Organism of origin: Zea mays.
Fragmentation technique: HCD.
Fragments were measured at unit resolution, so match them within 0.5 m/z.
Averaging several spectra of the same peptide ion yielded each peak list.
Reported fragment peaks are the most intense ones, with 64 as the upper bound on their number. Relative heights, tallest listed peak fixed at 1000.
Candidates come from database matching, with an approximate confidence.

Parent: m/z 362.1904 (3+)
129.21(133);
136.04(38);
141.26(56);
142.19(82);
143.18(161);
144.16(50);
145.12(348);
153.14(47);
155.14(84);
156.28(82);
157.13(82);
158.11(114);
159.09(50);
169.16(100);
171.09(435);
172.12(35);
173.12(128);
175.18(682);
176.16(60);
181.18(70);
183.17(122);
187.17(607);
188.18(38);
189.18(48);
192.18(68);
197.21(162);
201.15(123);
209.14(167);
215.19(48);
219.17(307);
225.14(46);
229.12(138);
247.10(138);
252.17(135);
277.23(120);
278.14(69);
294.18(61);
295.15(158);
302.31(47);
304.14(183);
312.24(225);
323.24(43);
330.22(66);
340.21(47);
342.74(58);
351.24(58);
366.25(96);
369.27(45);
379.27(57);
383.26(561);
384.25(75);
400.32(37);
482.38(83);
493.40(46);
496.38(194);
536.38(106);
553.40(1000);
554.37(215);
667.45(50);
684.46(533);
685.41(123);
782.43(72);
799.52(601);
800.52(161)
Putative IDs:
1) ATIDMGLAHR	very high, 99%
Molecular formula: C45H77N15O14S
Matched intensity: 57%
Backbone bonds with an ion: 8 of 9
Stretches of unproven order: A1-T2
Explained peaks: 145.12 a2, 155.14 b2-H2O, 158.11 y1-NH3, 173.12 b2, 175.18 y1, 229.12 y6^3+, 277.23 y5^2+, 295.15 b6^2+ or y2-NH3, 312.24 y2, 366.25 y3-NH3, 383.26 y3, 384.25 y3 isotope, 400.32 y7^2+, 496.38 y4, 536.38 y5-NH3, 553.40 y5, 554.37 y5 isotope, 684.46 y6, 685.41 y6 isotope, 782.43 y7-NH3, 799.52 y7, 800.52 y7 isotope